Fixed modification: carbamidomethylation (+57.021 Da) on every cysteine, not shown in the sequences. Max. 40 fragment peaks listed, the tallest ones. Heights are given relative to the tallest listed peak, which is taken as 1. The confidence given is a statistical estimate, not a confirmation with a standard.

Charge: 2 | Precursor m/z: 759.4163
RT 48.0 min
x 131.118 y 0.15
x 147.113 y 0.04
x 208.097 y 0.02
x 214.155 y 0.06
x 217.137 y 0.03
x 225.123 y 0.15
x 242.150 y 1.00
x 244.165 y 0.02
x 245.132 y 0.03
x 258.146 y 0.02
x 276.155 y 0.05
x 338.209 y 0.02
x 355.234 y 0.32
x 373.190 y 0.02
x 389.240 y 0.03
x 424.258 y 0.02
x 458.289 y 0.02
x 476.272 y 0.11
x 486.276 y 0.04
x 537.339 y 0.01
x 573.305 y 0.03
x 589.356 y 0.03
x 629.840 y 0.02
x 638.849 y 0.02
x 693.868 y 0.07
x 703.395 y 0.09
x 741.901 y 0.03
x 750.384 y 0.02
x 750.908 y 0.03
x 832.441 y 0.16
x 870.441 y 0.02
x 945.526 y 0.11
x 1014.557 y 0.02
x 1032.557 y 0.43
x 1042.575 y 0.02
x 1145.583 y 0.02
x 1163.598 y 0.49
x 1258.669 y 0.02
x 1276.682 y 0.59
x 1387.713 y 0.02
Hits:
1. LQIMSLENLSIEK: 99%
Modifications: none; Elemental formula: C66H116N16O22S; Mass error: +0.6 ppm; Intensity explained: 92%; Backbone bonds with an ion: 11 of 12; Order not shown by the fragments: L1-Q2
Peak annotations: [(147.11, "y1"), (214.16, "a2"), (217.14, "IM-CO internal"), (225.12, "b2-NH3"), (242.15, "b2"), (245.13, "IM internal"), (258.15, "y2-H2O"), (276.16, "y2"), (338.21, "b3-NH3"), (355.23, "b3"), (373.19, "QIM internal"), (389.24, "y3"), (476.27, "y4"), (486.28, "b4"), (573.31, "b5"), (589.36, "y5"), (629.84, "y11-H2O(2+)"), (638.85, "y11(2+)"), (693.87, "y12-H2O(2+)"), (703.40, "y6"), (750.91, "precursor-NH3(2+)"), (832.44, "y7"), (945.53, "y8"), (1032.56, "y9"), (1145.58, "y10-H2O"), (1163.60, "y10"), (1258.67, "y11-H2O"), (1276.68, "y11"), (1387.71, "y12-NH3")]

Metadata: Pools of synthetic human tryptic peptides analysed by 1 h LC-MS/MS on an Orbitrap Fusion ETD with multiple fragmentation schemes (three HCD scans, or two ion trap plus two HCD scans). Sample conditions: run type: standard. These are HCD spectra. Sample: chemically synthesised peptides.